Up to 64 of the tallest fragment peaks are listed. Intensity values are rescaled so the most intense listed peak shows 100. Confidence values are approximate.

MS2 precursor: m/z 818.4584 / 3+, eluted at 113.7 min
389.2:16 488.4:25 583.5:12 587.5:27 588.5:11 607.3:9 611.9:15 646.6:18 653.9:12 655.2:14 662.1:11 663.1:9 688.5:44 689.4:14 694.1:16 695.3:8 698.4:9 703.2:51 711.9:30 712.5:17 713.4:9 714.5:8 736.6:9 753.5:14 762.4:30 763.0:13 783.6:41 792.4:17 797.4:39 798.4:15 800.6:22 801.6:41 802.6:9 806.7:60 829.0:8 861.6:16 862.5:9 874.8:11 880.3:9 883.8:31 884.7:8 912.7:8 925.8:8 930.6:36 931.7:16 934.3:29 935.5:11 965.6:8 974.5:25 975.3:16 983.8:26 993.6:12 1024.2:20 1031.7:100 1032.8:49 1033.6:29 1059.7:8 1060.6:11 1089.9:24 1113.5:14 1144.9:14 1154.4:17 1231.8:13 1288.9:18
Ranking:
1) LDGGAQRVPVATGSLTELTVVLEK 99%
Elemental formula: C107H185N29O36 | Theoretical neutral mass: 2452.3537 Da | Precursor error: -0.1 ppm | Explained intensity: 65% | Backbone bonds with an ion: 15 of 23
Marked peaks:
389.2 y3
488.4 y4
583.5 b12^2
587.5 y5
588.5 y5 isotope
611.9 b13^2
646.6 b14-18^2
688.5 y6
689.4 y6 isotope
698.4 b7
703.2 b15-18^2
711.9 b15^2
753.5 b16-18^2
762.4 b16^2
797.4 b8
798.4 b8 isotope
801.6 y7
802.6 y7 isotope
829.0 y16^2
883.8 b18^2
925.8 b19-17^2
930.6 y8
931.7 y8 isotope
934.3 b19^2
965.6 a10
983.8 b20^2
993.6 b10
1024.2 b21-18^2
1031.7 y9
1032.8 y9 isotope
1089.9 b22^2
1113.5 y22^2
1154.4 b23^2
1231.8 y11
1288.9 y12

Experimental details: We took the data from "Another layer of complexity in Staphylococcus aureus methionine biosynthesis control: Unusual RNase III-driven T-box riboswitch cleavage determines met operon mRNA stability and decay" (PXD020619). The sample was obtained from Staphylococcus aureus subsp. aureus str. Newman. Conditions of this sample: strain: Newman; material: cells; medium: chemically defined medium without methionine; treatment: methionine addition after methionine deprivation; dose: 10 mM methionine; time: 240 min after methionine addition; method: Orbitrap Elite, label-free. Proteolytic enzyme: trypsin. Fragmentation: CID. Fragment masses are of low resolution, good to about 0.5 m/z.